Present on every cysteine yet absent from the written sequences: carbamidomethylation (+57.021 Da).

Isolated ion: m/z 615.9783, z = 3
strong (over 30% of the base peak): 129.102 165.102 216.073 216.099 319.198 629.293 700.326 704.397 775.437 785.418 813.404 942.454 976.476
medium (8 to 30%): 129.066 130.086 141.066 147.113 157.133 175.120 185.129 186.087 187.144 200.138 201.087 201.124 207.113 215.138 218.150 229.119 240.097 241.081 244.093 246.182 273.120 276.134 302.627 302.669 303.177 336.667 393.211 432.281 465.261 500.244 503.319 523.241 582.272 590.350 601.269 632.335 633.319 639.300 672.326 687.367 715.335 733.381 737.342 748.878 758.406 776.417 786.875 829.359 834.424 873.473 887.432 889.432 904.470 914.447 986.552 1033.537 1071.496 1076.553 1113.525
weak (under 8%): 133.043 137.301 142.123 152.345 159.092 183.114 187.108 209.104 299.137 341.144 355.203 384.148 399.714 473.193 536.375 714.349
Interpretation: VERDEALEEANSALTAK (0.99)
PTMs: none | Chemical formula: C76H128N22O31 | Calculated mass: 1844.9116 Da | Mass error: +0.8 ppm | Bond coverage: 14 of 16 | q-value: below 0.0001 | Source protein: Myosin heavy chain non muscle (EmuJ_000479300, A0A068Y5H6) | Position in protein: 1716-1732 | Taxon: Echinococcus multilocularis | Measured neutral mass: 1844.913 Da | Stretches of unproven order: V1-E2, R3-D4
Annotation: 147.113 -> y1, 218.150 -> y2, 319.198 -> y3, 432.281 -> y4, 503.319 -> y5, 590.350 -> y6, 704.397 -> y7, 775.437 -> y8, 904.470 -> y9, 229.119 -> b2, 500.244 -> b4, 629.293 -> b5, 700.326 -> b6, 813.404 -> b7, 942.454 -> b8, 1071.496 -> b9, 129.102 -> y1-H2O, 130.086 -> y1-NH3, 200.138 -> y2-H2O, 687.367 -> y7-NH3, 758.406 -> y8-NH3, 201.124 -> a2, 672.326 -> a6, 785.418 -> a7, 273.120 -> internal ANS

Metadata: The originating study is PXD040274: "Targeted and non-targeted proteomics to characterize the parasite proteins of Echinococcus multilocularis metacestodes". Sample organism: Echinococcus multilocularis. Conditions of this sample: material: metacestode vesicle tissue; method: nanoLC C18, Q Exactive, data-dependent label-free. Proteins were proteolysed with trypsin. Fragmentation | HCD.